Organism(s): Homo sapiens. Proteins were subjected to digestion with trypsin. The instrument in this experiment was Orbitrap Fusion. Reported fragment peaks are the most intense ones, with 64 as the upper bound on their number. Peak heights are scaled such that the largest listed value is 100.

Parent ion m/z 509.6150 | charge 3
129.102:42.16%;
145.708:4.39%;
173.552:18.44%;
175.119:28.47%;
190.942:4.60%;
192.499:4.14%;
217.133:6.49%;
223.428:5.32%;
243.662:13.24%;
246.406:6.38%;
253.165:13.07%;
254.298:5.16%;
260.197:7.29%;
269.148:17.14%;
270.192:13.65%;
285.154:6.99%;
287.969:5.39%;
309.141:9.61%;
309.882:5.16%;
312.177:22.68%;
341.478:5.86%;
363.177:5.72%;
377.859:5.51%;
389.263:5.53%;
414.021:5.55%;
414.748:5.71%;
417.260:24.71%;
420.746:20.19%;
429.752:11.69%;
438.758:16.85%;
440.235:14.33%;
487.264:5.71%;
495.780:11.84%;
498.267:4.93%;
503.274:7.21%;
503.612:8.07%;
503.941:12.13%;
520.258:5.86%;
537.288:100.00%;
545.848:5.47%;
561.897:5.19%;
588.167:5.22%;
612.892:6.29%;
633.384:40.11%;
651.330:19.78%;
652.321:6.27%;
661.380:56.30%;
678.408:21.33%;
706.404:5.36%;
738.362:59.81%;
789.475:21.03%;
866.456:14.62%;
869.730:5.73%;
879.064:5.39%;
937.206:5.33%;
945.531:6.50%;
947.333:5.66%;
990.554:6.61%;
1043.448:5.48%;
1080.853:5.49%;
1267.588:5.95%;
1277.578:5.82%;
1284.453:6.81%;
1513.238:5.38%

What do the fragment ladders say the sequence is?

Since the precursor at m/z 509.6150 has charge 3+, its neutral mass is 1525.823 Da.

y ladder, read from the C-terminal end, beginning with water plus a proton (19.018):
y1 175.119: +156.101 = R
y2 312.177: +137.058 = H
y3 440.235: +128.058 = Q
y4 537.288: +97.053 = P
y5 651.330: +114.042 = N
y6 738.362: +87.032 = S
y7 866.456: +128.094 = K
Subtracting the last y ion from MH+: 660.37 = a stretch that the mass alone does not identify

b-ion series, N-terminus onward, starting at 1.007 (a proton):
b2 270.192: +269.185 = a gap that may be L/I + R (this step gives no order)
b3 417.260: +147.068 = F
b5 661.380: +244.120 = a gap that may be F + P, or L/I + M (this step gives no order)
b6 789.475: +128.095 = K
b8 990.554: +201.079 = a gap that may be N + S (this step gives no order)

Combined: [gap 269.185]F[gap 244.120]KSNPQHR. These steps give only the mass of each gap.

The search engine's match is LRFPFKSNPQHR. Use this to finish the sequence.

269.185 = LR (calculated 269.185)
244.120 = PF (calculated 244.121)
The whole peptide comes to 1525.827 Da, against 1525.823 measured.

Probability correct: 99%
Assignments:
  175.119 y1
  253.165 b2-NH3
  269.148 y4 2+
  270.192 b2
  312.177 y2
  363.177 int. PQH
  389.263 a3
  417.260 b3
  429.752 b7-H2O 2+
  438.758 b7 2+
  440.235 y3
  487.264 b8-NH3 2+
  495.780 b8 2+
  503.612 precursor-H2O 3+
  503.941 precursor-NH3 3+
  520.258 y4-NH3
  537.288 y4
  633.384 a5
  651.330 y5
  661.380 b5
  738.362 y6
  789.475 b6
  866.456 y7
  990.554 b8